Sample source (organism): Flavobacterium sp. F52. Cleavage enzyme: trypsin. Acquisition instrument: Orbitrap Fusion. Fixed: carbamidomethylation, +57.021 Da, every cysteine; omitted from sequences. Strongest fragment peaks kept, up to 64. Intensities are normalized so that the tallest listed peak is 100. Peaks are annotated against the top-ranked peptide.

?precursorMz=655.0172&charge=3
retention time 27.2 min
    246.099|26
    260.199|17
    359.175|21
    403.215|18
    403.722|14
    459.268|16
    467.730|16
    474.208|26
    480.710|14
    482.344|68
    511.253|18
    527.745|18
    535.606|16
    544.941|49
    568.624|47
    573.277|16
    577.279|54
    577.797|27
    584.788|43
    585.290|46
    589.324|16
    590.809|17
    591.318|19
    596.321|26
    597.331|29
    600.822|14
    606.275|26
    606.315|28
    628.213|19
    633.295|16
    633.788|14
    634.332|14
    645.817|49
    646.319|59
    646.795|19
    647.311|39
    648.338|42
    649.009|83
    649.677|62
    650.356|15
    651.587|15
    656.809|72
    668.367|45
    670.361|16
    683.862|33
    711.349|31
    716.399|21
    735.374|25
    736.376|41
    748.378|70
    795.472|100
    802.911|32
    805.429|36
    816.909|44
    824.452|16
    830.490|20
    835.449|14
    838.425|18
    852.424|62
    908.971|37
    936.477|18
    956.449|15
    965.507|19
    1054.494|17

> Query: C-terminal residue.
K = lysine.

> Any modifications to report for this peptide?
No.

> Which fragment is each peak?
260.199  y2
403.215  y7++
482.344  b4
511.253  y9++
584.788  y10++
585.290  y10++ isotope
597.331  y5
633.295  y11-H2O++
633.788  y11-NH3++
648.338  b11++
649.009  p-H2O+++
650.356  y6-H2O
668.367  y6
683.862  b12++
748.378  b13++
795.472  b7
805.429  y7
816.909  b14++
838.425  y15-H2O++
852.424  b15++
908.971  b16++

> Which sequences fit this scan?
RILVPTDFSEHAEHALK
Confidence: very high, 99%